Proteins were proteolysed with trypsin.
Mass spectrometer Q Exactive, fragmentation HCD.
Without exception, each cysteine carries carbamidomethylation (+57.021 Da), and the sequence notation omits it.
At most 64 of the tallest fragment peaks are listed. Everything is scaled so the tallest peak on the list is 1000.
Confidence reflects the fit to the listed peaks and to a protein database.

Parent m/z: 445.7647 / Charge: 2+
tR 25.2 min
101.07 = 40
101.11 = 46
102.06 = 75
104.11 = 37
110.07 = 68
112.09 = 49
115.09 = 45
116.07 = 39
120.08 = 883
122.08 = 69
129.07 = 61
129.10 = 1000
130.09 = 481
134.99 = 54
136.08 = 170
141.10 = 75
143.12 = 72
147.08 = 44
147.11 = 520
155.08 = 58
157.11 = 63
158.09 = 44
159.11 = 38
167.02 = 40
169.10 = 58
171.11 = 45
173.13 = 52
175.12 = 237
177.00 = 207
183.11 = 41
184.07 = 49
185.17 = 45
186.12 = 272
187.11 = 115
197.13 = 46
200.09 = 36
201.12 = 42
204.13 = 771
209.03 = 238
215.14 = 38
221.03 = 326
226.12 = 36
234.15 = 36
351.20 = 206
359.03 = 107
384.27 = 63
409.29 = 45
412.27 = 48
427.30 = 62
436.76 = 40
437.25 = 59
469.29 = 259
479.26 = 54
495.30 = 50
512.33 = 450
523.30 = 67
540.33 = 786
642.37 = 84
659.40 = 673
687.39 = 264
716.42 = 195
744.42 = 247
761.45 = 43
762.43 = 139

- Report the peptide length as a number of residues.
  Its length is 9 residues.

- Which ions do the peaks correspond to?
  147.11 = y1 +K | 204.13 = y2 +G | 351.20 = y3 +F | 479.26 = y5 +GA | 412.27 = b4 | 469.29 = b5 +G | 540.33 = b6 +A | 687.39 = b7 +F | 744.42 = b8 +G | 129.10 = y1-H2O | 130.09 = y1-NH3 | 186.12 = y2-H2O | 187.11 = y2-NH3 | 523.30 = b6-NH3 | 384.27 = a4 | 512.33 = a6 | 659.40 = a7 | 716.42 = a8 | 436.76 = precursor-H2O²⁺ | 437.25 = precursor-NH3²⁺ | 101.07 = internal GA-CO | 129.07 = internal GA | 101.11 = K immonium | 112.09 = R-NH3 immonium | 120.08 = F immonium

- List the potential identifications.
  RGVVGAFGK
Certainty: very high, 99%

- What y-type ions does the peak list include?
  y1, y2, y3 and y5.

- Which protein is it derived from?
  Fibrillar collagen NC1 domain-containing protein (A0A1I8FYA0), residues 774 to 782; it is shared, with other genes numbering 5.

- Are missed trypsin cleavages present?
  1 found, after R1.

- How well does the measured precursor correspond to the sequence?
  Error +1.6 ppm vs. calculated m/z 445.7640.